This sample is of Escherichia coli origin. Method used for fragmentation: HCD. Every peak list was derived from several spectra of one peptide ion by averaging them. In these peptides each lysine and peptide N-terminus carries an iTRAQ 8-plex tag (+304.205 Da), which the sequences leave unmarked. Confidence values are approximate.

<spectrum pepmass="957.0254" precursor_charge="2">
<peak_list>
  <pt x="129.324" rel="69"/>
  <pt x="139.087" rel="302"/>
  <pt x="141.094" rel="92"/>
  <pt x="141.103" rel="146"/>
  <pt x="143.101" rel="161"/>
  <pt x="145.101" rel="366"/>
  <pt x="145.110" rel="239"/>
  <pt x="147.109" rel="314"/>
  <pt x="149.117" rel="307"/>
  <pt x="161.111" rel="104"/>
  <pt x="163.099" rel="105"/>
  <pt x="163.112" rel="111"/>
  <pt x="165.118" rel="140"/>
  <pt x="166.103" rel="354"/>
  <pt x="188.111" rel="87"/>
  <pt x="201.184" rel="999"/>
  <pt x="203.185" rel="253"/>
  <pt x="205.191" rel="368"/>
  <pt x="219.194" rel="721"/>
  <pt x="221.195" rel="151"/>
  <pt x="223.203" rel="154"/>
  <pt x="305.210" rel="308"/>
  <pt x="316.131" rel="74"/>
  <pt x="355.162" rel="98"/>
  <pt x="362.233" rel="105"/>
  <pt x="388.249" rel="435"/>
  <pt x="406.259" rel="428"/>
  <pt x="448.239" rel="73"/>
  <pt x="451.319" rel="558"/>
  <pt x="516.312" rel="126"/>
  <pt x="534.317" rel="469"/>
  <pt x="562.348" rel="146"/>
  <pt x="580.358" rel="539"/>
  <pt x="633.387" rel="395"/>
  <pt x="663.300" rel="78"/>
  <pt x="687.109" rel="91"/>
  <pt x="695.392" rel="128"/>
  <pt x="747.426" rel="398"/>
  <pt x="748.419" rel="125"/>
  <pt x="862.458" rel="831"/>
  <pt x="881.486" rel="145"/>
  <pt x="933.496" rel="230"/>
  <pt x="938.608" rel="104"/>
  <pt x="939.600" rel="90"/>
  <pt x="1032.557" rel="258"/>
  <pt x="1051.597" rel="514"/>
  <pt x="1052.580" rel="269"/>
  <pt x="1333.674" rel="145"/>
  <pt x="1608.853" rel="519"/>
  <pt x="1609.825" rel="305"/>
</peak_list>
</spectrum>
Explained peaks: 305.210 (intact tag), 406.259 (b(1)+), 451.319 (y(1)+), 516.312 (b(2)-H2O+), 534.317 (b(2)+), 562.348 (y(2)-H2O+), 580.358 (y(2)+), 633.387 (b(3)+), 695.392 (y(3)+), 747.426 (b(4)+), 748.419 (b(4)+ 13C), 862.458 (b(5)+), 881.486 (y(5)+), 933.496 (b(6)+), 1032.557 (b(7)+), 1051.597 (y(7)+), 1333.674 (b(10)+)
ID: TQVNN(+0.98)AVSVDEK, probability 95%; TQVN(+0.98)NAVSVDEK, probability 5%
The doubt is over which residue is modified.
Mods: deamidation on N5
Backbone bonds with an ion: 10 of 11